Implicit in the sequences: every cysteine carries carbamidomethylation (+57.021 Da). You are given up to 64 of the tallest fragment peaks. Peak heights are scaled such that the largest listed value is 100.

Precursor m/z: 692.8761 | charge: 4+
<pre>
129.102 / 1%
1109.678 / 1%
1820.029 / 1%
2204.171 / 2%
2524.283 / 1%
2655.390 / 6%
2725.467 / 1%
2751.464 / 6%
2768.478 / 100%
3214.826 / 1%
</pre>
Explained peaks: y16 (1820.029), b18 (2204.171), y21-NH3 (2524.283), parent (2768.478)
Sequence: KVFERCELARTLKRLGMDGYRGI (confidence 60%)
Measured neutral mass: 2767.475 Da

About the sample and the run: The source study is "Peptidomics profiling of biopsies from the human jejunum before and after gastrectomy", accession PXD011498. The sample material stems from Homo sapiens. Sample details: material: jejunum biopsy tissue; extract: peptides, guanidine HCl homogenate, acetonitrile precipitation, HLB solid phase extraction, reduced and alkylated. Enzyme: none (no digestion step). Data were collected on Q Exactive.